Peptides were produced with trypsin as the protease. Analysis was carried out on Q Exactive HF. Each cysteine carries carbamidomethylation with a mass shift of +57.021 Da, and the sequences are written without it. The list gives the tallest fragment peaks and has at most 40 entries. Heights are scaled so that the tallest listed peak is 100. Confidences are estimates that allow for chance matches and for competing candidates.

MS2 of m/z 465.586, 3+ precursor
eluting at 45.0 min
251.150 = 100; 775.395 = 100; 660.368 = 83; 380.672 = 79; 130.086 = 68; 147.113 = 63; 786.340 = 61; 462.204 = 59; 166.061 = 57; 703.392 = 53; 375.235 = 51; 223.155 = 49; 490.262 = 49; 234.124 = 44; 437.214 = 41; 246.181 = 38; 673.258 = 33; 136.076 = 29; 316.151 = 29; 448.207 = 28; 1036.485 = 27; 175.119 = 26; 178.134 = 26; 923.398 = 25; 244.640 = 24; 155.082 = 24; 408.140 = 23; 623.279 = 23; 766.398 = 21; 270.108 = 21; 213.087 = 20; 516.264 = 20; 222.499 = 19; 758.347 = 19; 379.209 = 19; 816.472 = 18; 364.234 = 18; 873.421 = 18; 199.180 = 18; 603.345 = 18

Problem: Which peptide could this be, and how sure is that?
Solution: IHLAGHDEYIVK [almost certain, 99%]

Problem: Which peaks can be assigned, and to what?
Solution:
251.15,b2
130.09,y1-NH3
147.11,y1
223.16,a2
437.21,b8(2+)
246.18,y2
136.08,immonium Y
1036.49,b9
408.14,internal-DEY
766.40,y6
516.26,y9(2+)
379.21,internal-HLAG
364.23,b3
873.42,b8

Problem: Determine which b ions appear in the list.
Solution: b2, b3, b8 and b9.

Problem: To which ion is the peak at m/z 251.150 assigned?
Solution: That peak, m/z 251.150, is b2: the first 2 residues (IH), charge 1+.

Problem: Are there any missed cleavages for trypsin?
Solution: Missed cleavages: none.

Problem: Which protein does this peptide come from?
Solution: Ketol-acid reductoisomerase, chloroplastic (KK1_028645, A0A151S497), residues 76 to 87.